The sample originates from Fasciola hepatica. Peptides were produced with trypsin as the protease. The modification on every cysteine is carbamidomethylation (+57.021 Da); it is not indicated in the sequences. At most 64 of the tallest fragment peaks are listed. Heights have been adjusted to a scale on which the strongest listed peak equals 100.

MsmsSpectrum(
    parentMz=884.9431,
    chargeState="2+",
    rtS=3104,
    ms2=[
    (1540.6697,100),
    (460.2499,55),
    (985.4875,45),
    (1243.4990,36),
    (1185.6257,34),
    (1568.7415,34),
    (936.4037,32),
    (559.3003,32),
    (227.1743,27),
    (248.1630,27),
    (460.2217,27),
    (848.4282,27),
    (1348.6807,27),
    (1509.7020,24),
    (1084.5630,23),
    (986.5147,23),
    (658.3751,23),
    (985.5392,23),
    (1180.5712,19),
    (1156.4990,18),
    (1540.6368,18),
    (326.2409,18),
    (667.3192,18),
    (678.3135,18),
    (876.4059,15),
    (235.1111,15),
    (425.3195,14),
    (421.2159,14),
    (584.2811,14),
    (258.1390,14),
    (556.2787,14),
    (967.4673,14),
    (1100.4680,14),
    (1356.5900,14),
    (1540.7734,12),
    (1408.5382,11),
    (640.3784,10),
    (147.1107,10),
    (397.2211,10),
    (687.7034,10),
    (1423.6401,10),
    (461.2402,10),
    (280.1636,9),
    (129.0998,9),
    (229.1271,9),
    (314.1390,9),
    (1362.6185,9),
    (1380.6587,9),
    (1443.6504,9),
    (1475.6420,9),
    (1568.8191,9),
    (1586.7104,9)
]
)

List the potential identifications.
  VTGYYTVHSGSEVELK (confidence 0.99)

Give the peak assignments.
147.1107 is y1, 421.2159 is b4, 556.2787 is a5, 584.2811 is b5, 667.3192 is b6-H2O, 848.4282 is y8, 967.4673 is y9-H2O, 985.4875 is y9, 1084.5630 is y10, 1185.6257 is y11, 1348.6807 is y12, 1362.6185 is b13-H2O, 1380.6587 is b13, 1509.7020 is b14, 1568.7415 is y14

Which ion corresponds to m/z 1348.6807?
m/z 1348.6807: y12, the last 12 residues (YTVHSGSEVELK), charge 1+.

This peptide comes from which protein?
Cathepsin L-like proteinase (Cat-1, Q24940), residues 215 to 230 (other genes whose proteins hold it: 9).

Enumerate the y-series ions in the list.
y1, y8, y9, y10, y11, y12 and y14.